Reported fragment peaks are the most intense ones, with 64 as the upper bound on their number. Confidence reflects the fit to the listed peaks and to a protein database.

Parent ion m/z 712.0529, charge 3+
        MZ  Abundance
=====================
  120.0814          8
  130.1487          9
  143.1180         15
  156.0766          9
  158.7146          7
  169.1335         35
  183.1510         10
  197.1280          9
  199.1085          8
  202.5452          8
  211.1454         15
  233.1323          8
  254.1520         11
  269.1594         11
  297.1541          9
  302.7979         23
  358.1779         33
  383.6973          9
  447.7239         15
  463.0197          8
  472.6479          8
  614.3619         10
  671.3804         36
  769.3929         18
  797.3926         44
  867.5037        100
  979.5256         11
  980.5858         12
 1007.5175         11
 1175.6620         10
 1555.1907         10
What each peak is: 169.1335 -> int PV-28; 197.1280 -> int PV; 211.1454 -> int PI; 269.1594 -> a4; 297.1541 -> b4; 358.1779 -> int PIM(ox); 447.7239 -> b10^2; 614.3619 -> y6; 671.3804 -> y7; 769.3929 -> a9; 797.3926 -> b9; 867.5037 -> y9; 979.5256 -> a11; 980.5858 -> y10; 1007.5175 -> b11
What it could be:
1) GAPARDTGAPIM(ox)IPVGPATLGR, probability 90%
Modifications: oxidation on M12
Chemical formula: C92H156N28O28S
Calculated mass: 2133.1365 Da
Source protein: ATP synthase subunit beta (ALT_6873, A0AAN4PNT8)
Location: 111-132
Order not fixed by the main ion series: G1-A4, R5-A9, P14-V15, P17-R22

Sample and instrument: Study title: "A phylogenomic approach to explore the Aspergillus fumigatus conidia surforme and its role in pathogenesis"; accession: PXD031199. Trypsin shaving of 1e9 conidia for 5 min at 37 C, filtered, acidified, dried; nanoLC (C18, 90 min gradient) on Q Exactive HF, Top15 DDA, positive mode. Recorded for this sample: material: conidial surface peptides (trypsin shaving); medium: potato dextrose agar. The proteins had been digested by trypsin. Instrument: Q Exactive HF.